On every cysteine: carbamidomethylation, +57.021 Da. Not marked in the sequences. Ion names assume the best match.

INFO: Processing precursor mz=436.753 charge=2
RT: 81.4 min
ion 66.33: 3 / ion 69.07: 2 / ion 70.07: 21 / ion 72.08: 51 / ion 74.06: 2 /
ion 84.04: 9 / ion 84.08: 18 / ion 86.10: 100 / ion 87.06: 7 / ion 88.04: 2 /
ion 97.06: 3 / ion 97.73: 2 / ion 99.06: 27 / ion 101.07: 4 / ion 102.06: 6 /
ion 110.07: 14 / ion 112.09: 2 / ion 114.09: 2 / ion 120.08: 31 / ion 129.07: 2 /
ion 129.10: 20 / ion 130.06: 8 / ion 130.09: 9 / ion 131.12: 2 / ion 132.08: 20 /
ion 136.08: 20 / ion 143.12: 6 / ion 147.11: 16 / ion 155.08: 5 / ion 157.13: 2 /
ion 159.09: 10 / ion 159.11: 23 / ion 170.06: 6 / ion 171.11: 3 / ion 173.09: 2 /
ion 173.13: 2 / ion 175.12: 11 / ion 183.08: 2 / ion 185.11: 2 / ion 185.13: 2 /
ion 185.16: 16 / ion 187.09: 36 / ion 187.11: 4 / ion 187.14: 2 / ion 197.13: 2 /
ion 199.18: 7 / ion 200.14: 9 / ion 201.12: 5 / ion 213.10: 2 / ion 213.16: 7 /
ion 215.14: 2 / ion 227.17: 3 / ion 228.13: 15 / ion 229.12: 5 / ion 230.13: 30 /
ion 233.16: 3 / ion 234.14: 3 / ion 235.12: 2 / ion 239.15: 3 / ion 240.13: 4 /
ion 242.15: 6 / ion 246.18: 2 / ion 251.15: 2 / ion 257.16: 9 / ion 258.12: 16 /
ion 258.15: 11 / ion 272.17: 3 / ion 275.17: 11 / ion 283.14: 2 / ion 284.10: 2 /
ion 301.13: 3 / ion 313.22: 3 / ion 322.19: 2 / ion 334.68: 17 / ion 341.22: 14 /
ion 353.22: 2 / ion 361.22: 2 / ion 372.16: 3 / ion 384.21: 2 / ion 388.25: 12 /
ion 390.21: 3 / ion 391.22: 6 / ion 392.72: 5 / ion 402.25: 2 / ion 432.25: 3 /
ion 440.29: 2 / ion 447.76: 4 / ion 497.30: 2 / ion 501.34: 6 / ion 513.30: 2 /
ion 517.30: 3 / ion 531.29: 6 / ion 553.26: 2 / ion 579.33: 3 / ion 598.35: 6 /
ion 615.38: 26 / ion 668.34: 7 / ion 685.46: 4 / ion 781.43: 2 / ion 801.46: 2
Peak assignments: 84.04 (Q-NH3 immonium); 84.08 (K-NH3 immonium); 86.10 (L/I immonium); 87.06 (N immonium); 101.07 (Q immonium); 129.10 (y1-H2O); 130.09 (y1-NH3); 147.11 (y1); 159.09 (W immonium); 230.13 (a2); 257.16 (y2-H2O); 258.12 (b2); 258.15 (y2-NH3); 275.17 (y2); 341.22 (int NLL); 372.16 (b3); 388.25 (y3); 392.72 (y6-NH3++); 501.34 (y4); 598.35 (y5-NH3); 615.38 (y5); 801.46 (y6)
Hits: {"AWNLLQK": "high"}
Explained intensity: 40%; Bonds covered: 6 of 6; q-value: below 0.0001; Precursor neutral mass: 871.491 Da; Residues the ladder does not order: none

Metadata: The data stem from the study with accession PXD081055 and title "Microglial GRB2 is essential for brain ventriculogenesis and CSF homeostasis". Sampled organism(s): Mus musculus. Cleavage enzyme: trypsin. MS2 spectra: HCD, acquired on Q Exactive Plus.